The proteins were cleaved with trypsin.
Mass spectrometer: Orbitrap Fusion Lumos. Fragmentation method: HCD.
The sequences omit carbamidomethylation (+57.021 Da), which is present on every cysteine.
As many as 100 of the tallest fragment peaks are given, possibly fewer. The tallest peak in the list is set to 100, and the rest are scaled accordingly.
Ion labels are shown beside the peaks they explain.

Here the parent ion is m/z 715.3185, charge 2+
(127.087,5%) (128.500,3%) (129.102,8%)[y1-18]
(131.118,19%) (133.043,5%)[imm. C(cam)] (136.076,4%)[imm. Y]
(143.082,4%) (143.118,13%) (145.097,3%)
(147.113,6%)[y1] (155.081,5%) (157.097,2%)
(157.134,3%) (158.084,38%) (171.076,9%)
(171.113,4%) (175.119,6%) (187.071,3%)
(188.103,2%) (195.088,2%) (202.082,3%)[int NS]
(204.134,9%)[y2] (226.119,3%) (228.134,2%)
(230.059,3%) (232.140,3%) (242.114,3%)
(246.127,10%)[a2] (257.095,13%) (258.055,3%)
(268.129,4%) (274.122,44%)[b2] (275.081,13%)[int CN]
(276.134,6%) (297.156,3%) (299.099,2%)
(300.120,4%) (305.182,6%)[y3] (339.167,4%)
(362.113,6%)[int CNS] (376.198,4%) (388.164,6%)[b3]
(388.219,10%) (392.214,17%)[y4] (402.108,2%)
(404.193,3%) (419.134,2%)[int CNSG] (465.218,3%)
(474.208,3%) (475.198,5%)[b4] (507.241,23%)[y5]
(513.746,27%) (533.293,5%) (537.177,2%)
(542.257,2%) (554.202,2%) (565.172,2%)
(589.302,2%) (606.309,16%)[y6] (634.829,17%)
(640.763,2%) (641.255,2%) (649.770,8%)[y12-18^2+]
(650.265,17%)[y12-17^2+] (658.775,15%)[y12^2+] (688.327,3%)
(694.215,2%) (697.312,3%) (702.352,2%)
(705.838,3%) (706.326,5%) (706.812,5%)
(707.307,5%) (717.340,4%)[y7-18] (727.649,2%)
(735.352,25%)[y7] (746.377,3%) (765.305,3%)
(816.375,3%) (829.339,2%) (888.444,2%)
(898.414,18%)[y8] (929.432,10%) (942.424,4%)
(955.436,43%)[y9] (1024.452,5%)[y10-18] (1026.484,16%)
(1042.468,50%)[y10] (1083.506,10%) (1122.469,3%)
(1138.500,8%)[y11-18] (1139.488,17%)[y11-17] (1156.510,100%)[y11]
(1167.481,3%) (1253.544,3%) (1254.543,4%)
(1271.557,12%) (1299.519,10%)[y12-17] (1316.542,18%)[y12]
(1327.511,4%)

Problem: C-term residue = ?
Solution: K, lysine.

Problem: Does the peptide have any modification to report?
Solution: No reportable modification.

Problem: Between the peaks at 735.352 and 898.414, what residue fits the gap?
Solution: Gap of 163.062 observed, consistent with residue mass 163.063 for tyrosine (Y).

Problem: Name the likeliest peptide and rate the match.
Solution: ICNSGYEVDSTGK [0.99]